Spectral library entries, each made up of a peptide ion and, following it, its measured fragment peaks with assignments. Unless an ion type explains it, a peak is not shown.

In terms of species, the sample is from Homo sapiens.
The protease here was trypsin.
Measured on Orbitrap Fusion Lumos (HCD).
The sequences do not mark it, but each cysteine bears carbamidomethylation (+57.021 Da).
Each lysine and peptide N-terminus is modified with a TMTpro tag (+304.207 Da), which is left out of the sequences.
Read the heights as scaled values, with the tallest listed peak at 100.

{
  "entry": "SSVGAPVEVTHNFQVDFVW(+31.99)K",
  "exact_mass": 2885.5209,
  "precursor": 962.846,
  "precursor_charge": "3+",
  "peakList": [[706.406, 100, "b5"], [1030.554, 52, "y5"], [915.526, 49, "y4"], [110.071, 43, "immonium H"], [669.389, 38, "y2"], [451.320, 35, "y1"], [741.898, 33, "b12^2"], [1130.635, 32, "b9"], [1129.622, 31, "y6"], [879.460, 28, "b14^2"], [1231.686, 27, "b10"], [326.171, 26, "int PVE"], [578.347, 25, "b3"], [986.509, 23, "b16^2"], [768.458, 21, "y3"], [1257.681, 20, "y7"], [902.527, 20, "b7"], [1518.789, 19, "y9"], [635.369, 18, "b4"], [957.172, 16, "parent-NH3^3"], [305.214, 15, "tag ion"], [815.430, 15, "b13^2"], [392.246, 14, "b1"], [1404.744, 13, "y8"], [479.279, 13, "b2"], [828.430, 13, "y10^2"], [929.505, 13, "b15^2 iso1"], [1213.676, 13, "b10-H2O"], [652.361, 12, "y2-NH3"], [1240.655, 11, "y7-NH3"], [684.874, 11, "b11^2"], [252.109, 10, "int HN"], [678.411, 10, "a5"], [1655.849, 8, "y10"], [928.995, 8, "b15^2"], [239.114, 8, "int TH"], [1091.067, 7, "y15^2"], [675.868, 7, "b11-H2O^2"], [425.239, 7, "int PVEV"]]
}
Confidence: 0.90

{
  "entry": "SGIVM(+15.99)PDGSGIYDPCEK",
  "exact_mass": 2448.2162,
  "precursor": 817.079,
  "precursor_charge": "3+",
  "peakList": [[837.445, 100, "y4"], [808.455, 99, "b5"], [661.420, 68, "b4"], [562.351, 50, "b3"], [419.226, 44, "y4^2"], [451.319, 33, "y1"], [580.362, 26, "y2"], [952.471, 26, "y5"], [744.457, 25, "b5-CH4SO"], [740.392, 24, "y3"], [1115.534, 23, "y6"], [270.108, 17, "int PDG"], [534.356, 13, "a3"], [213.086, 10, "int PD"], [449.267, 9, "b2"], [414.161, 9, "int PDGSG"], [1221.610, 8, "b10"], [136.075, 8, "immonium Y"], [258.090, 7, "int PC"], [370.700, 7, "y3^2"], [1020.533, 7, "b7"], [305.214, 7, "tag ion"], [357.139, 6, "int PDGS"], [527.245, 6, "int PDGSGI"], [392.246, 5, "b1"], [633.425, 5, "a4"], [230.095, 5, "int PC-CO"], [185.091, 5, "int PD-CO"], [956.534, 4, "b7-CH4SO"], [819.434, 4, "y4-H2O"], [1157.610, 3, "b10-CH4SO"], [387.132, 3, "int PCE"], [1164.590, 3, "b9"], [361.694, 3, "y3-H2O^2"], [417.142, 3, "int M(+15.99)PDG"], [1285.641, 3, "y8"], [477.241, 3, "y5^2 iso1"], [476.739, 2, "y5^2"], [1203.598, 2, "b10-H2O"]]
}
Confidence: 0.99